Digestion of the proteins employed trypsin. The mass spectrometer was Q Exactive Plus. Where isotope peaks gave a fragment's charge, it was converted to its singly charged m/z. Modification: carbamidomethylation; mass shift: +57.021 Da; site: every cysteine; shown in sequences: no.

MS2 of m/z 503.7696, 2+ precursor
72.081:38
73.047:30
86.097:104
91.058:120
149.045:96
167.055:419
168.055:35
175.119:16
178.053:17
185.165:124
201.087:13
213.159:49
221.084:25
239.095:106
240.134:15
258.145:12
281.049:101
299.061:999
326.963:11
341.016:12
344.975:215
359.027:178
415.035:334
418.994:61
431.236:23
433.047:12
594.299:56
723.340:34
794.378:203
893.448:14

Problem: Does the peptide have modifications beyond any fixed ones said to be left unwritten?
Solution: Negative.

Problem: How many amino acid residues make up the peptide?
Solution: The peptide has 9 residues.

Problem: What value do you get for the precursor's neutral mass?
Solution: The expression (m/z − 1.00728) × 2 evaluates to 1005.525 Da.

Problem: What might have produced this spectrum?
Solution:
1) LVAEYGQAR (0.99)

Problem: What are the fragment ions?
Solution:
72.081	immonium V
86.097	immonium L/I
175.119	y1+
185.165	a2+
213.159	b2+
431.236	y4+
594.299	y5+
723.340	y6+
794.378	y7+
893.448	y8+

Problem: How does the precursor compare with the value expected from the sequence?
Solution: Error in ppm: +0.3 (calculated m/z 503.7694).

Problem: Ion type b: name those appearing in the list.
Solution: b2.

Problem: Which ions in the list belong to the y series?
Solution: y1, y4, y5, y6, y7 and y8.

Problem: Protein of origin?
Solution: Anthranilate 1,2-dioxygenase large subunit (antA_2, A0A0F6UDM3), residues 297 to 305; number of other genes with the same peptide: 2.